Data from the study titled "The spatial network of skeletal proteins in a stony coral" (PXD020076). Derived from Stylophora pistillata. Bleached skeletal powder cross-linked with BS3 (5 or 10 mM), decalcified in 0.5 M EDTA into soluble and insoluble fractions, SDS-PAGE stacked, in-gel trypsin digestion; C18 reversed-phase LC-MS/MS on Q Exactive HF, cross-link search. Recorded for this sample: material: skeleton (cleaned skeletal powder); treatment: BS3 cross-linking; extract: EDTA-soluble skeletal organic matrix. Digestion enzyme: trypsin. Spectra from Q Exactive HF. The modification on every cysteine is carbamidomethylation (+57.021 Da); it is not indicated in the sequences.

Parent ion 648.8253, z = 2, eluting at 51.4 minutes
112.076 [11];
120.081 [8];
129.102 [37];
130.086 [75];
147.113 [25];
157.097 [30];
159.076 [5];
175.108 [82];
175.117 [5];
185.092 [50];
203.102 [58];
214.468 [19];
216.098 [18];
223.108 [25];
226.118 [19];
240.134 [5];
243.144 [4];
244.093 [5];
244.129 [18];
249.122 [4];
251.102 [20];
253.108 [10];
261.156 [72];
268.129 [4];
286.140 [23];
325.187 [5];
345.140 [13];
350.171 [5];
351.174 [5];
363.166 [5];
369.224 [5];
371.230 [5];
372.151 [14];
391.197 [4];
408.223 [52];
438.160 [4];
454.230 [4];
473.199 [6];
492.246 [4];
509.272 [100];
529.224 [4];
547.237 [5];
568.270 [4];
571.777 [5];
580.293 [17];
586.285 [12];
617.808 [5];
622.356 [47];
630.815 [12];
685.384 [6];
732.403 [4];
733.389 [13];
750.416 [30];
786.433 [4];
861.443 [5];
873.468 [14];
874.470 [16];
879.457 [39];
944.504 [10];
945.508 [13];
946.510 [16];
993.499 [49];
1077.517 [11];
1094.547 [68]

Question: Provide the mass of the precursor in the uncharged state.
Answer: From (m/z − 1.00728) × 2 we get 1295.636 Da.

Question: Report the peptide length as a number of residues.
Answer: The peptide is 11 residues long.

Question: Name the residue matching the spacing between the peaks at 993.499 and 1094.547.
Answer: The difference is 101.048, which corresponds to threonine (T), residue mass 101.048.

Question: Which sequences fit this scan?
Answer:
1. TTTNEQITFNK	0.99

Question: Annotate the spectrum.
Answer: {"509.27": "y4", "175.11": "a2", "130.09": "y1-17", "261.16": "y2", "1094.55": "y9", "203.10": "b2", "408.22": "y3", "185.09": "b2-18", "993.50": "y8", "622.36": "y5", "879.46": "y7", "129.10": "y1-18", "750.42": "y6", "147.11": "y1", "286.14": "b3-18", "216.10": "internal-TN", "244.13": "y2-17", "372.15": "internal-NEQ", "733.39": "y6-17", "345.14": "internal-TNE", "1077.52": "y9-17", "120.08": "immonium F", "473.20": "internal-TNEQ", "363.17": "internal-TFN", "547.24": "b5", "244.09": "internal-NE", "861.44": "y7-18", "243.14": "y2-18", "249.12": "internal-TF", "732.40": "y6-18", "492.25": "y4-17", "529.22": "b5-18", "391.20": "y3-17"}

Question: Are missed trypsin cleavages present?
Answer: No, none.

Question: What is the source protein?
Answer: Uncharacterized protein (AWC38_SpisGene19251, A0A2B4RJP6), residues 45 to 55.